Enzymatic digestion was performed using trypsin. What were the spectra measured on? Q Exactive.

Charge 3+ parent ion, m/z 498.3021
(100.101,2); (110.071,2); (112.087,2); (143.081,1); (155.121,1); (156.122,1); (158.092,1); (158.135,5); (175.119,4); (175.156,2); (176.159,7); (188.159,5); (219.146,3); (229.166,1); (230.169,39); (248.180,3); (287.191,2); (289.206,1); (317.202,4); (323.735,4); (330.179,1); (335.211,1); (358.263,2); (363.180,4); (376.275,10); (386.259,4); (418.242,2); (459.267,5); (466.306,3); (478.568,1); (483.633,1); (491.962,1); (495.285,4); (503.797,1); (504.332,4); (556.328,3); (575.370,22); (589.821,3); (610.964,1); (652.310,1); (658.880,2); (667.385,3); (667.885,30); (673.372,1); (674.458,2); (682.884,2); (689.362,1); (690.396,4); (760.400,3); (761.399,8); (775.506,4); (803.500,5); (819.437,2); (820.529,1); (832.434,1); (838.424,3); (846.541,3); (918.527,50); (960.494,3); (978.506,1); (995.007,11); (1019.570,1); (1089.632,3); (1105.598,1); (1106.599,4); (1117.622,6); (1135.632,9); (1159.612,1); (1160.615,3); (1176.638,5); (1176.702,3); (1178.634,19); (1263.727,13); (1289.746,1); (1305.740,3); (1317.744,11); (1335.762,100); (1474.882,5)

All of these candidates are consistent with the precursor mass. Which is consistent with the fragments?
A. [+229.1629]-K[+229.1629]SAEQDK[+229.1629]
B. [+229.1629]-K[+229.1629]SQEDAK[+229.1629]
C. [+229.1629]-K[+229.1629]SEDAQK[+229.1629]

C, sequence [+229.1629]-K[+229.1629]SEDAQK[+229.1629]. The number of matched b and y ions is 4 for A, 4 for B and 10 for C.

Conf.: very high
Ion assignments:
m/z 376.275: y1+
m/z 504.332: y2+
m/z 575.370: y3+
m/z 690.396: y4+
m/z 819.437: y5+
m/z 674.458: b2+
m/z 803.500: b3+
m/z 918.527: b4+
m/z 495.285: b5++
m/z 1117.622: b6+
m/z 358.263: y1-H2O+
m/z 673.372: y4-NH3+
m/z 775.506: a3+
m/z 1089.632: a6+
m/z 230.169: tag ion